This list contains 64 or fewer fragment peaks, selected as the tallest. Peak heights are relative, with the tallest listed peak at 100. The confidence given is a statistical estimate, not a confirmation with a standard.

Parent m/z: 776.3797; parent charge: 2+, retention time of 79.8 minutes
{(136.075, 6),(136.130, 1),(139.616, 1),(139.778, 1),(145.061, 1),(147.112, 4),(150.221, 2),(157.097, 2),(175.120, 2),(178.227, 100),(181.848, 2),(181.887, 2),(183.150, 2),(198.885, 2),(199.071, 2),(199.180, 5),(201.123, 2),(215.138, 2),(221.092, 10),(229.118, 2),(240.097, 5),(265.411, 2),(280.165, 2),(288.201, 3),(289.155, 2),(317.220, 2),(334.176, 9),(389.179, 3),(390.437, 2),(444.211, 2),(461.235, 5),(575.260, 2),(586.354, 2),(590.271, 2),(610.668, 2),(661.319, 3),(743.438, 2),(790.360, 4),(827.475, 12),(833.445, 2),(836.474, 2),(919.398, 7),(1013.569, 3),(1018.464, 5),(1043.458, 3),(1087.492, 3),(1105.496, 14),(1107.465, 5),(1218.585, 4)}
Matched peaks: y1 +K 147.112 | y4 +QDA 461.235 | y5 +E 590.271 | y6 +A 661.319 | y7 +E 790.360 | y8 +E 919.398 | y9 +V 1018.464 | y10 +S 1105.496 | y11 +L 1218.585 | b2 +YG 221.092 | b3 +L 334.176 | y2-17 201.123 | y4-17 444.211 | y10-18 1087.492 | Y immonium 136.075
Top candidate: YGLLSVEEAEQDAK
Reliability: confident
Modifications: none
Molecular formula: C67H106N16O26
Share of listed intensity explained: 30%
Cleavages seen: 10 of 13
Measured neutral mass: 1550.745 Da
Residues whose order the peaks leave open: Y1-G2, Q11-A13

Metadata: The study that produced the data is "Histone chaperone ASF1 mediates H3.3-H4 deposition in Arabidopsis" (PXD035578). The specimen is from Arabidopsis thaliana. Sample details: strain: Col-0; method: IP-MS, 140 min gradient, Orbitrap. Digestion enzyme: trypsin. Tandem mass spectra were obtained by HCD.